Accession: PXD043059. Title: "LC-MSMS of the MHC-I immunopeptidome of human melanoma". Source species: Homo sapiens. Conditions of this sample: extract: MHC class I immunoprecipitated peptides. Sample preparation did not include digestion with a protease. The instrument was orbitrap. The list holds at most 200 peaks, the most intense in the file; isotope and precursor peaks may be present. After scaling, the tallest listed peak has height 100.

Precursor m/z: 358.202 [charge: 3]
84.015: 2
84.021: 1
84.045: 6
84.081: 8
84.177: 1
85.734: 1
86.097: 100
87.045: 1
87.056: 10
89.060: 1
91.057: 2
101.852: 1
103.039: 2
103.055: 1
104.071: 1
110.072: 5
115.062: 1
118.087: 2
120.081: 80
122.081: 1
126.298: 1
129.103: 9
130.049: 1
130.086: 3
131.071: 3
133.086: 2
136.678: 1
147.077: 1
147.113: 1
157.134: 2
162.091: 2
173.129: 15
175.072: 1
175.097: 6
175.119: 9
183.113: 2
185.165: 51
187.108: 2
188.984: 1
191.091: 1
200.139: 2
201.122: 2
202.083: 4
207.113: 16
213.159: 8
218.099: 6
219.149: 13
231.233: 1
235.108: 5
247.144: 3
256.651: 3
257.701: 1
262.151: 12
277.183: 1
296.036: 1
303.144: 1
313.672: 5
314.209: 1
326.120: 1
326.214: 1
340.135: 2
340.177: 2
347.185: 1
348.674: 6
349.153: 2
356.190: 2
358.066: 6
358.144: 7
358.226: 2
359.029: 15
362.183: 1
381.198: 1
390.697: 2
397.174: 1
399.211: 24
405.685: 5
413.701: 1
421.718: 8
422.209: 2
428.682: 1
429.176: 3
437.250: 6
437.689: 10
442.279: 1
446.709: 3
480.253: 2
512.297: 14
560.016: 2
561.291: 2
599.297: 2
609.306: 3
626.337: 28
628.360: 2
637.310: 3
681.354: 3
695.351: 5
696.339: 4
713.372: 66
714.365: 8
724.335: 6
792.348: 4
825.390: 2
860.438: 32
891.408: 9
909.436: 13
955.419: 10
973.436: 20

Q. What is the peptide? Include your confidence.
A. LVFSNLHSR
ID confidence: 0.99

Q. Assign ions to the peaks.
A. 86.097 (L/I immonium); 87.056 (N immonium); 110.072 (H immonium); 120.081 (F immonium); 175.119 (y1+); 185.165 (a2+); 202.083 (internal-SN); 207.113 (internal-FS-CO); 213.159 (b2+); 219.149 (internal-VF-CO); 235.108 (internal-FS); 247.144 (internal-VF); 256.651 (y4++); 262.151 (y2+); 313.672 (y5++); 348.674 (y6-NH3++); 349.153 (internal-FSN); 381.198 (y3-H2O+); 399.211 (y3+); 421.718 (y7-H2O++); 422.209 (y7-NH3++); 480.253 (y8++); 512.297 (y4+); 609.306 (y5-NH3+); 626.337 (y5+); 695.351 (y6-H2O+); 696.339 (y6-NH3+); 713.372 (y6+); 860.438 (y7+)